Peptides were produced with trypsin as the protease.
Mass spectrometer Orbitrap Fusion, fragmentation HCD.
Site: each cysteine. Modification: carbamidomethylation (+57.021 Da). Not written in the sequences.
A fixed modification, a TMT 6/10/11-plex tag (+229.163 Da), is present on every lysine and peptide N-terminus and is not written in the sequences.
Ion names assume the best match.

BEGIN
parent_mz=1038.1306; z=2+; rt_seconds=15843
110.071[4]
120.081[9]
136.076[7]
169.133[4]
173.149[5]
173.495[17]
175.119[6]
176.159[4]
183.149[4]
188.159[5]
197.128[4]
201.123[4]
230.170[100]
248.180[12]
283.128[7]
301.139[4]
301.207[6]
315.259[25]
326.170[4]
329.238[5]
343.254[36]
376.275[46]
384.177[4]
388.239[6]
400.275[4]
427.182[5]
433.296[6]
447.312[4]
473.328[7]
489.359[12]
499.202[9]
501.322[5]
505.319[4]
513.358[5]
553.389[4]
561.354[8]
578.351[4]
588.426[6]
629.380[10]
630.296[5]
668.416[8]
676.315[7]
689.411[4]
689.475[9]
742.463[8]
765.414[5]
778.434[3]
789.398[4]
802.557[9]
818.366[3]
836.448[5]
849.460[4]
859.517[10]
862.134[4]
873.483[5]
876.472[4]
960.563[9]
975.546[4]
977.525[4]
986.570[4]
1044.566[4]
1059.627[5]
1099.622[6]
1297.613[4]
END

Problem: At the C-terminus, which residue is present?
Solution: Lysine, symbol K.

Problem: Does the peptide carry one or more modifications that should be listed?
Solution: None.

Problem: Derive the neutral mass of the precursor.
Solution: Using (m/z − 1.00728) × 2, the mass is 2074.247 Da.

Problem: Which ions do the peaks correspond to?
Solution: 230.170 = intact tag; 376.275 = y1+; 343.254 = b1+; 315.259 = a1+; 489.359 = y2+; 689.475 = y4+; 802.557 = y5+; 668.416 = b4+; 136.076 = imm(Y); 588.426 = y3+; 553.389 = b3+; 326.170 = int. PID

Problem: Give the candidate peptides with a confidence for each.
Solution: IPIDTYNNILTVLK
Confidence: 99%
Looks chimeric with: ASLQLLEDVWENAK, 2+, precursor 1037.58. Ions: 388.239 = b2+; 447.312 = y2+; 501.322 = b3+; 561.354 = y3+; 629.380 = b4+; 742.463 = b5+; 876.472 = y5+; 975.546 = y6+; 1099.622 = b8+